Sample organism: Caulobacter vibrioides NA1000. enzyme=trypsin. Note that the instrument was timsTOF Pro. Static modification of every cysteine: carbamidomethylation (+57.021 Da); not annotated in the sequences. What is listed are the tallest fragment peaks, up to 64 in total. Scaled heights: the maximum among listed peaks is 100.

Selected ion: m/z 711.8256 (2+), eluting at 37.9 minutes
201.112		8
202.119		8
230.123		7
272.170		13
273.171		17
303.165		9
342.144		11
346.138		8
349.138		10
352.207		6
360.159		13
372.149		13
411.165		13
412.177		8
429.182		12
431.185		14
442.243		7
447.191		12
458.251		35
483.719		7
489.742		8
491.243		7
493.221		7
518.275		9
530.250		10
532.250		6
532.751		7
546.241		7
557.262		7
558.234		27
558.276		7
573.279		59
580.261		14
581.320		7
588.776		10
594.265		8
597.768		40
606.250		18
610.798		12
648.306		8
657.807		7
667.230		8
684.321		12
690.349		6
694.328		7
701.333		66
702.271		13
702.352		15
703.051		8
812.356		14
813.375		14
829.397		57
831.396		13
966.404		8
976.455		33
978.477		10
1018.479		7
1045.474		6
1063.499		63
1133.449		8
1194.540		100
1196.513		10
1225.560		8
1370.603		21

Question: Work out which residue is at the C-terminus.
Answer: Arginine, written R.

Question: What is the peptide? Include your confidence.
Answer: EVMSFQQDWPR (99%)

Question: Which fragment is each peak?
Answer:
272.170 → y2+
342.144 → b3-H2O+
360.159 → b3+
372.149 → int. QQD
429.182 → b4-H2O+
447.191 → b4+
458.251 → y3+
532.250 → y8++
532.751 → y8++ 13C
558.234 → int. QQDW
573.279 → y4+
588.776 → y9-H2O++
594.265 → b5+
597.768 → y9++
684.321 → y5-NH3+
701.333 → y5+
812.356 → y6-NH3+
829.397 → y6+
976.455 → y7+
1045.474 → y8-H2O+
1063.499 → y8+
1194.540 → y9+

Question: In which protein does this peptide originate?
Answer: Uncharacterized protein (CCNA_03941, A0A0H3IZC6), residues 27 to 37.

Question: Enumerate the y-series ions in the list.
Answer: y2, y3, y4, y5, y6, y7, y8 and y9.